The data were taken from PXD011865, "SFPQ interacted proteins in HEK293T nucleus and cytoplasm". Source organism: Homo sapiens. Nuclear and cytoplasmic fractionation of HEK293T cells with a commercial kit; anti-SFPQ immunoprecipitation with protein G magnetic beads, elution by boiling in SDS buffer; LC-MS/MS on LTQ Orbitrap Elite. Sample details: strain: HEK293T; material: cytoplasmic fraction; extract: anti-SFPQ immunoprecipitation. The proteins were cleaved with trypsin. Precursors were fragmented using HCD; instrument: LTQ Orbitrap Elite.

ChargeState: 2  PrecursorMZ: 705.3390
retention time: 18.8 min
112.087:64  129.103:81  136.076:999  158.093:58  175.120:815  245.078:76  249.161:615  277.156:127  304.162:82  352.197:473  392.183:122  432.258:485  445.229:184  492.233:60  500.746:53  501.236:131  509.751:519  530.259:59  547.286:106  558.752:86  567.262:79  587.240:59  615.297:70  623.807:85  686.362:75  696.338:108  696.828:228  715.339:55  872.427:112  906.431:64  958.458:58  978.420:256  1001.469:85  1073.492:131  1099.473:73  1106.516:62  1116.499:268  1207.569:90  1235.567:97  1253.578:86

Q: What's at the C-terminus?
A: R = arginine.

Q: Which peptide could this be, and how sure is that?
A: YLDEADRDKER (near certain, 99%)

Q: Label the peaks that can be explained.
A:
imm. R-NH3: 112.087
imm. Y: 136.076
y1-NH3: 158.093
y1: 175.120
int DE: 245.078
a2: 249.161
b2: 277.156
y2: 304.162
y5++: 352.197
b3: 392.183
y3: 432.258
y7++: 445.229
y8-H2O++: 500.746
y8-NH3++: 501.236
y8++: 509.751
y4-NH3: 530.259
y4: 547.286
y9-NH3++: 558.752
y9++: 567.262
y10-NH3++: 615.297
y10++: 623.807
y5-NH3: 686.362
prec-H2O++: 696.338
prec-NH3++: 696.828
y7-NH3: 872.427
b8: 978.420
y8-NH3: 1001.469
b9: 1106.516
y9-NH3: 1116.499
a10: 1207.569
b10: 1235.567

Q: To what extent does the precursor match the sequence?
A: The m/z should be 705.3364 in theory, so the error is +3.7 ppm.